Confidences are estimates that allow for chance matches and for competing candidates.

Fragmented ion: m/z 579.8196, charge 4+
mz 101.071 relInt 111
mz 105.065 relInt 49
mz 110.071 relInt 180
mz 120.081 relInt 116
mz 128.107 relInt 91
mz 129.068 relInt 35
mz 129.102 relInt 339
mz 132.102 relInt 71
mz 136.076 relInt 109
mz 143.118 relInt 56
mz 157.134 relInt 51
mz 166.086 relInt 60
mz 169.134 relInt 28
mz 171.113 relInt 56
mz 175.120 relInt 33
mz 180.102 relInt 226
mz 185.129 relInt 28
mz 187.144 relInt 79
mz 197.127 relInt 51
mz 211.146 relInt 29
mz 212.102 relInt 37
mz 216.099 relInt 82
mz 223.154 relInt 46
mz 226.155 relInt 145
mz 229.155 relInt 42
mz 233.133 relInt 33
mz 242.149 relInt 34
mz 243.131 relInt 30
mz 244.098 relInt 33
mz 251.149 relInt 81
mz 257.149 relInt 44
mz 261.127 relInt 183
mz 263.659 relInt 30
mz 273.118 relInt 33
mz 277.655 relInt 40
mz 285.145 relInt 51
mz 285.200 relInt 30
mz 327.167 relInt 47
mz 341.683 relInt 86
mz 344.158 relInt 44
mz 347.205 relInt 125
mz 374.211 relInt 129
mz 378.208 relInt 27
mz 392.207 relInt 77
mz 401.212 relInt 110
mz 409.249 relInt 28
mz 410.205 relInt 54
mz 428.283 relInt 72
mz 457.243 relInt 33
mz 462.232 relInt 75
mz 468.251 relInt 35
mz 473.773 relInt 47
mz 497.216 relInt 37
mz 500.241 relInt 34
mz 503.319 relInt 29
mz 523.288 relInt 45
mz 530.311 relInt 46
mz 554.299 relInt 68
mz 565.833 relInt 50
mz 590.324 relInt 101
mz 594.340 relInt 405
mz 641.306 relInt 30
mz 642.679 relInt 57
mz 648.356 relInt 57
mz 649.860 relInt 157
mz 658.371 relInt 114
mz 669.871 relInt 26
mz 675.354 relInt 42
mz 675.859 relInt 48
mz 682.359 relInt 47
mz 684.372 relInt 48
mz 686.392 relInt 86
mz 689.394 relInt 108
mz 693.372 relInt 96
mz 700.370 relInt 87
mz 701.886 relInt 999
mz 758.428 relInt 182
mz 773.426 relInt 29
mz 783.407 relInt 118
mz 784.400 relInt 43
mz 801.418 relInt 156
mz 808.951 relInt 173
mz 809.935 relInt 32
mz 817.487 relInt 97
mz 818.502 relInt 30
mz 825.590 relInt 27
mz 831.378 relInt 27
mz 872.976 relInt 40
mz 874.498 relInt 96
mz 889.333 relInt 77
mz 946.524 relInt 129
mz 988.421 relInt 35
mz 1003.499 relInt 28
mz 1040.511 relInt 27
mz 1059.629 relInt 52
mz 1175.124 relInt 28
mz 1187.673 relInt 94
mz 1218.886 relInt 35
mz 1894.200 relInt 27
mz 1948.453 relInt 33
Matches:
- LM[Oxidation]LPTQTISQGAIEKVKDATR 99%
Formula: C99H174N28O33S | Calculated monoisotopic mass: 2315.2519 Da | Error: -1.1 ppm | Organism: Homo sapiens | Measured neutral mass: 2315.249 Da | Order not fixed by the main ion series: L1-M2, P4-T5, A19-T20
Peaks accounted for: 701.886: y13²⁺, 594.340: y11²⁺, 261.127: b2, 758.428: y14²⁺, 808.951: y15²⁺, 649.860: y12-NH3²⁺, 801.418: b7, 374.211: b3, 946.524: y8, 347.205: y3, 783.407: b7-H2O, 658.371: y12²⁺, 101.071: imm(Q), 689.394: y6, 590.324: y5, 817.487: y7, 693.372: y13-NH3²⁺, 1187.673: y11, 700.370: b6, 216.099: internal SQ, 462.232: y4, 554.299: b5-H2O, 648.356: y18³⁺, 197.127: b2-CH4SO, 157.134: internal AI-CO, 565.833: y10²⁺, 473.773: y8²⁺, 682.359: b6-H2O, 327.167: internal PTQ, 530.311: y9²⁺, 344.158: internal SQGA, 872.976: y16²⁺, 242.149: internal GAI, 175.120: y1, 233.133: a2, 273.118: internal SQG, 211.146: internal LP, 773.426: a7, 409.249: y7²⁺, 185.129: internal AI

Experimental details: The sample analysed here came from Homo sapiens. Fragmentation by HCD.